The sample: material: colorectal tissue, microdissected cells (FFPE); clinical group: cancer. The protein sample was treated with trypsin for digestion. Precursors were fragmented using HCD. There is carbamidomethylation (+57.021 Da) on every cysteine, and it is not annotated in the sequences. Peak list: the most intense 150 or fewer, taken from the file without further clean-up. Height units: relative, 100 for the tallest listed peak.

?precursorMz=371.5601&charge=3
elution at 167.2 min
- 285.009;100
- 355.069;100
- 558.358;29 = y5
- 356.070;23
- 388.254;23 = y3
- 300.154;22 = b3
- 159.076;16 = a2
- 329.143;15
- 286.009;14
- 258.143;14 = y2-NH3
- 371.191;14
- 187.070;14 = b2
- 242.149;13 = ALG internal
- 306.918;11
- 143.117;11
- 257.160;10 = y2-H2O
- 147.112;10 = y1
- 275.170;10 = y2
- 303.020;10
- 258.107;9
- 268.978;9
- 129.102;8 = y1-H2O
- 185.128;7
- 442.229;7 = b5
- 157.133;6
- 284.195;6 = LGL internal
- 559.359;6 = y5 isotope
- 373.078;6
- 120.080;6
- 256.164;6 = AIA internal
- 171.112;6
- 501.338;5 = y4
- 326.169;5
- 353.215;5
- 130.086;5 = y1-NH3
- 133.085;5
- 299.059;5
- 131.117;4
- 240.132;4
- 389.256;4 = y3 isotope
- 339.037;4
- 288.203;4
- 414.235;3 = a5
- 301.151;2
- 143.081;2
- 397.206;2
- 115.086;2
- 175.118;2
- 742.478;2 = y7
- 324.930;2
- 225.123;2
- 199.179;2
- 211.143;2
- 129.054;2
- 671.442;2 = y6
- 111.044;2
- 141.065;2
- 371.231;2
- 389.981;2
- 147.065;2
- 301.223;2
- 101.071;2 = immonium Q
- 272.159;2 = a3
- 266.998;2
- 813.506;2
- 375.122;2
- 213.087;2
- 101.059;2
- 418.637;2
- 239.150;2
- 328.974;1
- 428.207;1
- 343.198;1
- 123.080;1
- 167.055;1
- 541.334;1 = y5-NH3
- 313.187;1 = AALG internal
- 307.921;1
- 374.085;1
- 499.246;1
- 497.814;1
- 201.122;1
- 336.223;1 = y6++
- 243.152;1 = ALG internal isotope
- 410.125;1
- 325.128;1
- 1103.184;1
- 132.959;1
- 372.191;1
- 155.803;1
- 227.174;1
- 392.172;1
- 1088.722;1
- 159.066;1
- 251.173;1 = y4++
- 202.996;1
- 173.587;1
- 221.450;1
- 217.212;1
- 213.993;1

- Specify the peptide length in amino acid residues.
  It contains 11 residues.

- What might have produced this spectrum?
  1. DAIAALGLLQK	99%